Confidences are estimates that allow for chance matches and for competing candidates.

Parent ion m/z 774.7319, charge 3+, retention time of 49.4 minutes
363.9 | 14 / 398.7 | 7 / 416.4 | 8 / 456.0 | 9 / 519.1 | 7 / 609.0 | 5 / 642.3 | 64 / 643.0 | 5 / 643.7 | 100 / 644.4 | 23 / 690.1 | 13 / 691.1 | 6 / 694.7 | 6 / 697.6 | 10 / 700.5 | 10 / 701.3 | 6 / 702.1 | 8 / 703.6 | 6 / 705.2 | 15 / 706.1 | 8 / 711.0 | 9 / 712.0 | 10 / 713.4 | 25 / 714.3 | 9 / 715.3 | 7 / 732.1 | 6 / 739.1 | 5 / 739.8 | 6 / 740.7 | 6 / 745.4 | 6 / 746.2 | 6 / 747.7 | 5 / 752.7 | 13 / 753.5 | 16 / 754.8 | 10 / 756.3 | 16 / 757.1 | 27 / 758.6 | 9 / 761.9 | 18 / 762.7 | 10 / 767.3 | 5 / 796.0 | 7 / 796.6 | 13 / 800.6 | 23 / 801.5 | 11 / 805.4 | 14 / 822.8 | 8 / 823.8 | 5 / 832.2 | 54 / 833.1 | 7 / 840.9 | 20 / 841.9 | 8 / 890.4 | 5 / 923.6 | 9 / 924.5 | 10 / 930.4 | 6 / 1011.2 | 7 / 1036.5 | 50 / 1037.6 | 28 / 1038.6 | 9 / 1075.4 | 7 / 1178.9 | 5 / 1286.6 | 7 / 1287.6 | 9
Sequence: HLTLSNEQLPEM(ox)ISAPELQR, 90%
Calculated monoisotopic mass: 2321.1685 Da | Explained intensity: 51% | Bond coverage: 7 of 19 | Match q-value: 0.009 | Precursor neutral mass: 2321.174 Da | Peptide ends: one end was not made by the enzyme | Residues whose order the peaks leave open: H1-Q8, P10-M12, P16-E17, L18-R20
Ions assigned:
y3: 416.4
y5: 642.3
y6: 713.4
y7: 800.6
y11: 1286.6
y11^2: 643.7
y12^2: 700.5
b8: 923.6
b12^2: 705.2
b13^2: 761.9
b14^2: 805.4
b15^2: 840.9
b14-H2O^2: 796.6
b15-H2O^2: 832.2
b9 or y18^2: 1036.5
y6+i: 714.3
y7+i: 801.5

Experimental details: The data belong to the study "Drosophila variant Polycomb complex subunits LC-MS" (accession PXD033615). Recorded for this sample: organism: Drosophila melanogaster; material: embryo nuclear extract; time: 12 to 24 h embryos; treatment: bait Pcl; genotype: BioTAP-tagged transgenic line; method: BioTAP-XL affinity purification. The proteins were cleaved with trypsin. Spectra were acquired by CID fragmentation. Low-resolution MS/MS; allow 0.5 m/z on fragment masses.